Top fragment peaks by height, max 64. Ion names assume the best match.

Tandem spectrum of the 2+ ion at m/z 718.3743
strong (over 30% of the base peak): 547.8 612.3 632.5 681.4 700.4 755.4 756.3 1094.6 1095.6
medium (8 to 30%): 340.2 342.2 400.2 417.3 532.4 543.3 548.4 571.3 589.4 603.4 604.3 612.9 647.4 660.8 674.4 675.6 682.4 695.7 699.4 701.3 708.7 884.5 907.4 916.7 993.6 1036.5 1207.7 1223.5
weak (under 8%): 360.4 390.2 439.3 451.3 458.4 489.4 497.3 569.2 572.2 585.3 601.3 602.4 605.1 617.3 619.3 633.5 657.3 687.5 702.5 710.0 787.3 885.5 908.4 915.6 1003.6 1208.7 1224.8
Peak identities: [(400.2, "y4"), (755.4, "y7 +PEE"), (884.5, "y8 +E"), (1094.6, "y10 +PI"), (547.8, "y10^2+"), (1223.5, "y11 +E"), (612.3, "y11^2+"), (342.2, "b3 +VIE"), (439.3, "b4 +P"), (681.4, "b6 +IE"), (907.4, "b8 +PE"), (1036.5, "b9 +E"), (682.4, "b6 13C"), (756.3, "y7 13C"), (885.5, "y8 13C"), (908.4, "b8 13C"), (1095.6, "y10 13C")]
Top hit: VIEPIEPEEPAGR
Est. probability: 0.99
Alternatives: none close
Elemental formula: C63H102N16O22
Calculated monoisotopic mass: 1434.7355 Da
Bonds covered: 7 of 12
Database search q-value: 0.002
Source protein: Conserved domain protein (MXAN_5724, Q1D0G1)
Residues: 59-71
Species: Myxococcus xanthus

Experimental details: Sample organism: Myxococcus xanthus DK 1622. Proteomics of Myxococcus xanthus colony boundaries formed between wild-type DK1622 and the incompatible immunity mutant ΔMXAN_0049 on agar plates. Cells from the boundary zone are compared with cells from non-boundary interaction zones (DK1622 against DK1622 and ΔMXAN_0049 against ΔMXAN_0049), with three biological replicates each. Protease for the digest: trypsin. Measured on LTQ Orbitrap Velos (CID). Low-resolution MS/MS; allow 0.5 m/z on fragment masses.